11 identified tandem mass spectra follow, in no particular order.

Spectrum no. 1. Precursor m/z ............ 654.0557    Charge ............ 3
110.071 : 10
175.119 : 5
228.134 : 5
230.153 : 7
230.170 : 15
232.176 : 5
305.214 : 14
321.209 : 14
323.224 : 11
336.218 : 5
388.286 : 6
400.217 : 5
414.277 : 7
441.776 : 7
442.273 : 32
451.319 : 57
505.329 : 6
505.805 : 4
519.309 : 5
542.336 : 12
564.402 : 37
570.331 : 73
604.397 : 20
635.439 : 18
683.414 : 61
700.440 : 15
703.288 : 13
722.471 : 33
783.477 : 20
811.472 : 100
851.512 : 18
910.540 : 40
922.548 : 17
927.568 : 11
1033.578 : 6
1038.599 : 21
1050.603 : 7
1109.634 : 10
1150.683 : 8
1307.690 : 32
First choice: [TMTpro]-HQLQVQAESALK[TMTpro]
Certainty: 99%
Next best: none close
Calculated mass: 1959.1399 Da
Explained intensity: 79%
Bond coverage: 11 of 11
Peak labels:
110.071	imm H
228.134	int. QV
305.214	intact tag
414.277	a1
442.273	b1
451.319	y1
542.336	a2
564.402	y2
570.331	b2
635.439	y3
683.414	b3
722.471	y4
783.477	a4
811.472	b4
851.512	y5
910.540	b5
922.548	y6
1033.578	y7-NH3
1038.599	b6
1050.603	y7
1109.634	b7
1307.690	b9-H2O

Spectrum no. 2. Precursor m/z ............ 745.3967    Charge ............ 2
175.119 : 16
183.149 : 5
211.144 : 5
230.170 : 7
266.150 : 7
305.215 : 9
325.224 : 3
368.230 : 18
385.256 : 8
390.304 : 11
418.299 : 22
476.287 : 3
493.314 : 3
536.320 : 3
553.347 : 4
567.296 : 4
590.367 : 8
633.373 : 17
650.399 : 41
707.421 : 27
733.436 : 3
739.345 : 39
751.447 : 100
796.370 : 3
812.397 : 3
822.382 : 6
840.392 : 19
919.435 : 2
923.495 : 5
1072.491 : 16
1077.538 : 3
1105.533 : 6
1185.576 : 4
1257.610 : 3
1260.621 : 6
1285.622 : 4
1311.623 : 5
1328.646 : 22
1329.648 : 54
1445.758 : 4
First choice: [+304.2071]-LC[+45.9877]GDTPPAPIR
Certainty: 90%
Next best: none close
Peak labels:
175.119	y1
183.149	int. PI-CO
211.144	int. PI
266.150	int. PPA
305.215	intact tag
368.230	y3-NH3
385.256	y3
390.304	a1
418.299	b1
476.287	int. PPAPI
536.320	y5-NH3
553.347	y5
567.296	b2
633.373	y6-NH3
650.399	y6
733.436	y7-H2O
739.345	b4
751.447	y7
812.397	a5
822.382	b5-H2O
840.392	b5
919.435	b6-H2O
923.495	y9
1072.491	y10
1077.538	a8
1105.533	b8

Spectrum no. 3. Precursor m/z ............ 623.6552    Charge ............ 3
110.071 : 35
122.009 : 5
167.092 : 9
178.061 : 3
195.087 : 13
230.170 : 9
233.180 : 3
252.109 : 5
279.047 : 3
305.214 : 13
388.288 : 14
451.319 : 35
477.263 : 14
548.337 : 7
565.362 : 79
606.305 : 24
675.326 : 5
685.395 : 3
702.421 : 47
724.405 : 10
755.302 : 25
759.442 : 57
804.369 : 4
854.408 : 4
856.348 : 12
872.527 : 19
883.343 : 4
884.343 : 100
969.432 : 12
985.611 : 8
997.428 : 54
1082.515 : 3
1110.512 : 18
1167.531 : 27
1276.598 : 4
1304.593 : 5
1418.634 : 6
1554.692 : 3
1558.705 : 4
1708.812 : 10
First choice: [+304.2071]-GDEC[+45.9877]ELLGHNK[+304.2071]
Certainty: 90%
Next best: none close
Peak labels:
110.071	imm H
167.092	int. GH-CO
195.087	int. GH
252.109	int. HN
279.047	int. EC[+45.9877]
305.214	intact tag
451.319	y1
477.263	b2
548.337	y2-NH3
565.362	y2
606.305	b3
685.395	y3-NH3
702.421	y3
755.302	b4
759.442	y4
856.348	a5
872.527	y5
884.343	b5
969.432	a6
985.611	y6
997.428	b6
1082.515	a7
1110.512	b7
1167.531	b8
1276.598	a9
1304.593	b9
1418.634	b10

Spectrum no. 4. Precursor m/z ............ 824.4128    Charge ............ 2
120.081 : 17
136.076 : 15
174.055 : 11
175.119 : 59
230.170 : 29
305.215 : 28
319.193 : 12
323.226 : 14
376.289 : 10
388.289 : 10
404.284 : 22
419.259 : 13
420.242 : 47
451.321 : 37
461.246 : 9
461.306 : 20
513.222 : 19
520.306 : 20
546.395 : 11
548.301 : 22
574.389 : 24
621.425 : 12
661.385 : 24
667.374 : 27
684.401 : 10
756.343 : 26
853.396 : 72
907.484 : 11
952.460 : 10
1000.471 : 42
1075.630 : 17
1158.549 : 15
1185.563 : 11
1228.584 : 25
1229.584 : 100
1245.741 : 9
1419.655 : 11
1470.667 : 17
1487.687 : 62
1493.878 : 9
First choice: [+304.2071]-DAGIYTC[+45.9877]IATNR
Certainty: 90%
Next best: none close
Peak labels:
136.076	imm Y
175.119	y1
305.215	intact tag
420.242	b1
461.246	y4
520.306	a3
548.301	b3
661.385	b4
907.484	b6-H2O
1228.584	y11

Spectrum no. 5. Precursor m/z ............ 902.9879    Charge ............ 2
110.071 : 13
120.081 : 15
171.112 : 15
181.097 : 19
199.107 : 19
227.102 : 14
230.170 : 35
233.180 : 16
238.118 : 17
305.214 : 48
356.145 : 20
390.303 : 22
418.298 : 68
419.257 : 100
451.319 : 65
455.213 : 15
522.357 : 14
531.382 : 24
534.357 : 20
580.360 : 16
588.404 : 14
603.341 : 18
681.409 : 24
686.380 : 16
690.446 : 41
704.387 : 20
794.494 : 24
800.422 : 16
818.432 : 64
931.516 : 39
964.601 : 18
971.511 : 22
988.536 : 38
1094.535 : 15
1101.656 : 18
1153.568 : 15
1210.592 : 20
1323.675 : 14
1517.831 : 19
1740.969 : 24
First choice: [+304.2071]-LLGPC[+45.9877]MEIM[+15.9949]K[+304.2071]
Certainty: 90%
Next best: none close
Peak labels:
305.214	intact tag
390.303	a1
418.298	b1
451.319	y1
531.382	b2
534.357	y2-CH4SO
588.404	b3
1094.535	b7
1153.568	y7-CH4SO
1210.592	y8-CH4SO
1323.675	y9-CH4SO

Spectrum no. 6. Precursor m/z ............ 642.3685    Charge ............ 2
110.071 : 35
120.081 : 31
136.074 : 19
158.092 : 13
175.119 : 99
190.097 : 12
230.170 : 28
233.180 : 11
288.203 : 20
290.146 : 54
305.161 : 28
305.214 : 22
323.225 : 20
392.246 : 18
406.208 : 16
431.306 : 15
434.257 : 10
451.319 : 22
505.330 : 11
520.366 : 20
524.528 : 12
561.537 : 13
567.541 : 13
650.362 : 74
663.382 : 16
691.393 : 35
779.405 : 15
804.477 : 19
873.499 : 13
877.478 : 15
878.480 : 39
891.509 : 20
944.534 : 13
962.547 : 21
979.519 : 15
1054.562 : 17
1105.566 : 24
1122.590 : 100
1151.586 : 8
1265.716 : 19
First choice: [TMTpro]-SLEGLSAFR
Certainty: 99%
Next best: none close
Calculated mass: 1282.7206 Da
Explained intensity: 43%
Bond coverage: 8 of 8
Peak labels:
120.081	imm F
158.092	y1-NH3
175.119	y1
305.161	y2-NH3
305.214	intact tag
392.246	b1
505.330	b2
650.362	y6
691.393	b4
779.405	y7
804.477	b5
873.499	b6-H2O
891.509	b6
944.534	b7-H2O
962.547	b7

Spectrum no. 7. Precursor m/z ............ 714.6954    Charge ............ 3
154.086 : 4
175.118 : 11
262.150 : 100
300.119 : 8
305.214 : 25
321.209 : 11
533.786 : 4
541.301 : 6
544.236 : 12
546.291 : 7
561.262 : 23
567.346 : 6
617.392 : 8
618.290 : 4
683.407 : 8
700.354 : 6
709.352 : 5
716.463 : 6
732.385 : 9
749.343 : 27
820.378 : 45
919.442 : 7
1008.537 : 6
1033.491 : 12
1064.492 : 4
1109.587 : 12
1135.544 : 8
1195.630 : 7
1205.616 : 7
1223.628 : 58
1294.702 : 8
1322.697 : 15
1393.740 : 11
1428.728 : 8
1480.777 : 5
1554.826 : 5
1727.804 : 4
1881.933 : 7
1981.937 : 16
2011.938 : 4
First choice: [TMTpro]-RQSSGSTTNVASTPSDSR
Certainty: 99%
Next best: none close
Calculated mass: 2141.0633 Da
Explained intensity: 76%
Bond coverage: 10 of 17
Peak labels:
175.118	y1
262.150	y2
300.119	int. PSD
305.214	intact tag
544.236	y5-NH3
546.291	b8-H2O^2+
561.262	y5
618.290	y12^2+
749.343	y7
820.378	y8
919.442	y9
1008.537	b7
1033.491	y10
1109.587	b8
1195.630	a9
1205.616	b9-H2O
1223.628	b9
1294.702	a10
1322.697	b10
1393.740	b11
1480.777	b12

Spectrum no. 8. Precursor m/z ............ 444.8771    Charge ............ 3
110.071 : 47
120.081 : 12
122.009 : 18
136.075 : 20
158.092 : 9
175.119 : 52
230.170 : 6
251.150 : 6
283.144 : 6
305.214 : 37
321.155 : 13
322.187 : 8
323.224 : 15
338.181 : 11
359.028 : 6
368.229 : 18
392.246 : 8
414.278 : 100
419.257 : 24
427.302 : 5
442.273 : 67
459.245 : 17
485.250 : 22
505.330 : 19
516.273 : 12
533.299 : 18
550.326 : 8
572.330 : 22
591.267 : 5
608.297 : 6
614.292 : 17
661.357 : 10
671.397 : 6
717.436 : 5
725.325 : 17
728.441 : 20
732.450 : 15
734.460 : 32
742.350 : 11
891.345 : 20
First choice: [+304.2071]-HC[+45.9877]QEFYR
Certainty: 90%
Next best: none close
Peak labels:
110.071	imm H
120.081	imm F
136.075	imm Y
158.092	y1-NH3
175.119	y1
305.214	intact tag
321.155	y2-NH3
338.181	y2
414.278	a1
442.273	b1
485.250	y3
591.267	b2
614.292	y4
725.325	y5-NH3
742.350	y5
891.345	y6

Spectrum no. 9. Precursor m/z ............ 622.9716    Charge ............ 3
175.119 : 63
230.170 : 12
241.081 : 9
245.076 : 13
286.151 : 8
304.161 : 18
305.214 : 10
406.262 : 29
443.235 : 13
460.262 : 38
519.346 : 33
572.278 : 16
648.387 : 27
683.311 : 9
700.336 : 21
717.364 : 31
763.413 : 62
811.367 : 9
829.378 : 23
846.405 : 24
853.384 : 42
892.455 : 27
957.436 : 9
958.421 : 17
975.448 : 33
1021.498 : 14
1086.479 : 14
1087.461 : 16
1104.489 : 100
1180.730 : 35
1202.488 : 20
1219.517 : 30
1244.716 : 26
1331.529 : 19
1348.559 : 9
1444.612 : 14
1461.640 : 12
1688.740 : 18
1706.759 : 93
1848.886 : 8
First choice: [TMTpro]-TLEDEEEQERER
Certainty: 99%
Next best: none close
Calculated mass: 1865.8928 Da
Explained intensity: 74%
Bond coverage: 10 of 11
Peak labels:
175.119	y1
245.076	int. ED
286.151	y2-H2O
304.161	y2
305.214	intact tag
406.262	b1
443.235	y3-NH3
460.262	y3
519.346	b2
572.278	y4-NH3
648.387	b3
700.336	y5-NH3
717.364	y5
763.413	b4
829.378	y6-NH3
846.405	y6
892.455	b5
957.436	y7-H2O
958.421	y7-NH3
975.448	y7
1021.498	b6
1086.479	y8-H2O
1087.461	y8-NH3
1104.489	y8
1202.488	y9-NH3
1219.517	y9
1331.529	y10-NH3
1348.559	y10
1444.612	y11-NH3
1461.640	y11

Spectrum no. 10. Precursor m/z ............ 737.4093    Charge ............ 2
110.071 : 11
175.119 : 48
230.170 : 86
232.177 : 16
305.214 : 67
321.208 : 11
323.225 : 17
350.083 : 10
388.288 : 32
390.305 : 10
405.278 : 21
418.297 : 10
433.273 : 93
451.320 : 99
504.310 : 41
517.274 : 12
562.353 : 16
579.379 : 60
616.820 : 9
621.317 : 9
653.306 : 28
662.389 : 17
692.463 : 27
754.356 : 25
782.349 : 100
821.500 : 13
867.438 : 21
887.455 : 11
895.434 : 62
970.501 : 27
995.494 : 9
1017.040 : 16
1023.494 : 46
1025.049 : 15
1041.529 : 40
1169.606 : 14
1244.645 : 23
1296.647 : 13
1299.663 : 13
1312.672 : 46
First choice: [+304.2071]-QAC[+45.9877]EIQK[+304.2071]
Certainty: 90%
Next best: none close
Peak labels:
305.214	intact tag
350.083	int. AC[+45.9877]E
405.278	a1
433.273	b1
451.320	y1
504.310	b2
562.353	y2-NH3
579.379	y2
653.306	b3
692.463	y3
754.356	a4
782.349	b4
821.500	y4
867.438	a5
895.434	b5
970.501	y5
995.494	a6
1023.494	b6
1041.529	y6

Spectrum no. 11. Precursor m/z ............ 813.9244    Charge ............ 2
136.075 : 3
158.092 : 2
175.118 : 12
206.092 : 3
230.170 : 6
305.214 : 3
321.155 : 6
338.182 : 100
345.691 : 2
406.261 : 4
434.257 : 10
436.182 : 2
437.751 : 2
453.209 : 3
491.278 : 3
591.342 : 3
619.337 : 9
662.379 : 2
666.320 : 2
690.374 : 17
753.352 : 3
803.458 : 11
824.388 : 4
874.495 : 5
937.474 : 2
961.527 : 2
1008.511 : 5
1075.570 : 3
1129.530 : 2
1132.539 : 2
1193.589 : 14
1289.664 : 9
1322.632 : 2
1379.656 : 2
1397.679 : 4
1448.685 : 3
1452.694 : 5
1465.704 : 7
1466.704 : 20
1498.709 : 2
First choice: [TMTpro]-EGQALASNVDYR
Certainty: 99%
Next best: none close
Calculated mass: 1625.8334 Da
Explained intensity: 80%
Bond coverage: 11 of 11
Peak labels:
136.075	imm Y
158.092	y1-NH3
175.118	y1
305.214	intact tag
321.155	y2-NH3
338.182	y2
406.261	a1
434.257	b1
436.182	y3-NH3
453.209	y3
491.278	b2
591.342	a3
619.337	b3
662.379	a4
666.320	y5
690.374	b4
753.352	y6
803.458	b5
824.388	y7
874.495	b6
937.474	y8
961.527	b7
1008.511	y9
1075.570	b8
1193.589	y11
1289.664	b10

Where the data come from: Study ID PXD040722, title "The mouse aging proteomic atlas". Origin (species): Mus musculus. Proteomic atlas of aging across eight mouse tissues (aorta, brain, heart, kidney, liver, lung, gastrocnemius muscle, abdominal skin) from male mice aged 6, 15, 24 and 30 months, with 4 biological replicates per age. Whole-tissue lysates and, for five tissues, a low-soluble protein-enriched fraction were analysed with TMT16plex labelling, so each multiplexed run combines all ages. Digestion: trypsin. The data come from Orbitrap Fusion Lumos.